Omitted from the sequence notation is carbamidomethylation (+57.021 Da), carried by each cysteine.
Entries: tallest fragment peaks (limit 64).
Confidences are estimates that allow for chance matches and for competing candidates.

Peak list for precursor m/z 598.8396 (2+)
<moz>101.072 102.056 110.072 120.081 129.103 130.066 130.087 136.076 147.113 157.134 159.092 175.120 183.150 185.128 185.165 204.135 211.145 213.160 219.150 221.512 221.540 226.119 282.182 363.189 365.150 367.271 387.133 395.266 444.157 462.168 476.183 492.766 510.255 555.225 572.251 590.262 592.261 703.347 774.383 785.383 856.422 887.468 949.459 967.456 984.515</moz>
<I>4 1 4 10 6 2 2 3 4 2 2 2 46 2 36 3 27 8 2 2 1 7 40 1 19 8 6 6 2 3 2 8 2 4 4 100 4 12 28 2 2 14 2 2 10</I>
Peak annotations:
- y1+ +K, 147.11
- y2+ +G, 204.14
- y5+ +PQ(+0.98)C, 590.26
- y6+ +I, 703.35
- y7+ +A, 774.38
- y8+ +L, 887.47
- y9+ +P, 984.52
- y9++, 492.77
- b2+ +VI, 213.16
- y1-H2O+, 129.10
- y1-NH3+, 130.09
- y4-NH3+, 476.18
- a2+, 185.17
- internal LA-CO, 157.13
- internal IP-CO, 183.15
- internal LA, 185.13
- internal IP, 211.15
- internal PLA, 282.18
- internal PQ(+0.98)C, 387.13
- internal IPLA, 395.27
- internal PQ(+0.98)CG, 444.16
Possible identities:
1. VIPLAIPQ(+0.98)CGK | 99%
PTMs: deamidation on Q8 | Formula: C54H93N13O15S | Protein: Alcohol dehydrogenase 1A (ADH1A, P07327) | Observed mass: 1195.665 Da

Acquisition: The sample under study is from Homo sapiens. Sample details: material: liver tissue; method: LC-MS/MS, Q Exactive HF. Peptides were generated by digestion with trypsin. Fragmentation by HCD.